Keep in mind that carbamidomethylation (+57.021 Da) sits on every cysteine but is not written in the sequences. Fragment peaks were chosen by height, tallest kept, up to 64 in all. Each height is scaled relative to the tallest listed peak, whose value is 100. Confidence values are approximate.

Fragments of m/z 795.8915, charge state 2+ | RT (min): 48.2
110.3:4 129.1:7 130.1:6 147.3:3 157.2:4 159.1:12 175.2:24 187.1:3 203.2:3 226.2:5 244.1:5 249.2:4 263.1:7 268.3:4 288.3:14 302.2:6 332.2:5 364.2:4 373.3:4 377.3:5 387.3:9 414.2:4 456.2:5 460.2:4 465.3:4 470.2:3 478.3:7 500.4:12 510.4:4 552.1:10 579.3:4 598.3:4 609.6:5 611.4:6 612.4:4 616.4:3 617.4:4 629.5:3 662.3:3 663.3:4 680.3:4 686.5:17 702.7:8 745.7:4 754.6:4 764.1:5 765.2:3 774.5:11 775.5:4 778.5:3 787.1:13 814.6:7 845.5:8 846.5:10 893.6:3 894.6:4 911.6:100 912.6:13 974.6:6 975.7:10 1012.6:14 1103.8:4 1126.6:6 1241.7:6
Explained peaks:
288.3: y2 +LR
387.3: y3 +V
500.4: y4 +L
629.5: y5 +E
686.5: y6 +G
814.6: y7 +Q
911.6: y8 +P
1012.6: y9 +T
1126.6: y10 +N
1241.7: y11 +D
203.2: b2 +TT
465.3: b4 +M[Oxidation]D
579.3: b5 +N
680.3: b6 +T
157.2: y1-H2O
611.4: y5-H2O
893.6: y8-H2O
894.6: y8-NH3
332.2: b3-H2O
662.3: b6-H2O
663.3: b6-NH3
175.2: y1 or a2
787.1: precursor-H2O²⁺
912.6: y8 isotope
Putative peptide: TTM[Oxidation]DNTPQGELVLR
Confidence: 0.99
Modified residues: oxidation on M3; Bonds covered: 11 of 13; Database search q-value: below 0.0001; Neutral mass: 1589.768 Da; Order not shown by the fragments: L13-R14

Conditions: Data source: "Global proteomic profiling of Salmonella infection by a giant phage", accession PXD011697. Experimental condition: organism: Salmonella enterica serovar Typhimurium; material: cells; medium: M9CA medium with glucose. Protease for the digest: trypsin. Data acquired on Orbitrap Fusion Lumos. Low-resolution MS/MS; allow 0.5 m/z on fragment masses.